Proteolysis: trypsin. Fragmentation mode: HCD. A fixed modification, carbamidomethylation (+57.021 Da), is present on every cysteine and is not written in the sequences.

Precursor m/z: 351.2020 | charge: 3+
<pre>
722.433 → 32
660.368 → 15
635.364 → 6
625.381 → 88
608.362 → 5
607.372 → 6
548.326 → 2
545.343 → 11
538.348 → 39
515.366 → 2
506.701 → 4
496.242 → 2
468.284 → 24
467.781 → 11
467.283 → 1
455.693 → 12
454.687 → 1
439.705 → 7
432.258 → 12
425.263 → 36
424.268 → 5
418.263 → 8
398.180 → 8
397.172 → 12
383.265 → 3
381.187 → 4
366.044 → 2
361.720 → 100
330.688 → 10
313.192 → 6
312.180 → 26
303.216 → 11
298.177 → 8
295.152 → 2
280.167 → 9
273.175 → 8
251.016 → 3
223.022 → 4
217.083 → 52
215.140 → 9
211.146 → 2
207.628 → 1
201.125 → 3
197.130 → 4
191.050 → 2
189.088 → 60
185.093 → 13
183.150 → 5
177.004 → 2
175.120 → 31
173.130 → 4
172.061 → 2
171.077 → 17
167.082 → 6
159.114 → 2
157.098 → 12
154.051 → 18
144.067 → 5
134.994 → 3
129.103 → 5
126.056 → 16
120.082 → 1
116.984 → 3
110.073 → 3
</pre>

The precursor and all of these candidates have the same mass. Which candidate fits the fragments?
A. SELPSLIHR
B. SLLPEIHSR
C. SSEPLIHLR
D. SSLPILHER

Chosen: A (SELPSLIHR). Matched b and y ions per candidate: 10 for A, 2 for B, 3 for C and 1 for D.

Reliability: 0.99
Assignments:
175.120 → y1
312.180 → y2
425.263 → y3
538.348 → y4
625.381 → y5
313.192 → y5²⁺
722.433 → y6
361.720 → y6²⁺
418.263 → y7²⁺
217.083 → b2
295.152 → y2-NH3
607.372 → y5-H2O
496.242 → b5-H2O
189.088 → a2
157.098 → internal PS-CO
167.082 → internal PS-H2O
173.130 → internal SL-CO
183.150 → internal LP-CO
185.093 → internal PS
201.125 → internal SL
211.146 → internal LP
280.167 → internal LPS-H2O
298.177 → internal LPS
110.073 → immonium H